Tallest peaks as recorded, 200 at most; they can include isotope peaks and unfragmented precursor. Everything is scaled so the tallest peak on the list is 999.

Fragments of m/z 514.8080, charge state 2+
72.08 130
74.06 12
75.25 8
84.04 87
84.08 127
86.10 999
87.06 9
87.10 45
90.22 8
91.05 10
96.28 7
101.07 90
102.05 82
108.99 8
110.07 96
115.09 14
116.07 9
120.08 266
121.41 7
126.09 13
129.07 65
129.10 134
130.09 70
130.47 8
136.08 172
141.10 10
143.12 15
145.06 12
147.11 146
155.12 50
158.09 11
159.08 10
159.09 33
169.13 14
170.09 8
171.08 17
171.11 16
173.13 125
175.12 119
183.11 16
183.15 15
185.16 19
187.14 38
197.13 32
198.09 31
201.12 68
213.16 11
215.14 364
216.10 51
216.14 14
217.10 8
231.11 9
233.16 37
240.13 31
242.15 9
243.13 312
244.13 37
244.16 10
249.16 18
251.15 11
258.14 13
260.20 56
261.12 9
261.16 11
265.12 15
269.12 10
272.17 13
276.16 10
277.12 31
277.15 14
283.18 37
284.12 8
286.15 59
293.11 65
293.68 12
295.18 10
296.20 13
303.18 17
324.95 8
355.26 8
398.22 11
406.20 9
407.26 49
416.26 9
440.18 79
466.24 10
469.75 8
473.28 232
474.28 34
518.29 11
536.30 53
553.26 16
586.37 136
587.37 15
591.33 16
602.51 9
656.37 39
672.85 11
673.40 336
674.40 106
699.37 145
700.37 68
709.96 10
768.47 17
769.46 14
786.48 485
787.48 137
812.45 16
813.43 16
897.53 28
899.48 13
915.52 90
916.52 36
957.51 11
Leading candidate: LELSLGIQR - very strong
PTMs: none
Mass error: -1.1 ppm
Bond coverage: 8 of 8
Protein: Spectrin beta chain (MEDL_33066, A0A8S3SNE2)
Protein positions: 472-480
Species: Mytilus edulis
Observed mass: 1027.601 Da
Residues the ladder does not order: none
Peak annotations:
ion	m/z
y1	175.12
y2	303.18
y3	416.26
y4	473.28
y5	586.37
y5 2+	293.68
y6	673.40
y7	786.48
y8	915.52
b2	243.13
y1-NH3	158.09
y2-NH3	286.15
y6-NH3	656.37
y7-H2O	768.47
y7-NH3	769.46
a2	215.14
int. LG-CO	143.12
int. LG	171.11
int. LS-CO	173.13
int. LS-H2O	183.11
int. LS	201.12
int. SLG-H2O	240.13
int. SLG	258.14
imm E-H2O	84.04
imm L/I	86.10
imm Q	101.07
imm E	102.05
imm L/I 13C	87.10
a2 13C	216.14
b2 13C	244.13
y4 13C	474.28
y5 13C	587.37
y6 13C	674.40
y7 13C	787.48
y8 13C	916.52

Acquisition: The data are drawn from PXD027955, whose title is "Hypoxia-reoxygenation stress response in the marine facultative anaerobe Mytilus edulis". The origin of the sample is Mytilus edulis. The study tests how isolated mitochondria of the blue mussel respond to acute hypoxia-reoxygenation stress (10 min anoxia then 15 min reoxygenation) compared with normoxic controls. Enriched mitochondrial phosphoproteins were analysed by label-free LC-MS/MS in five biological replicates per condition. Sample conditions: material: digestive gland mitochondria; extract: phosphoprotein enrichment; treatment: normoxic control. The protease used was trypsin. Instrument for these spectra: Q Exactive.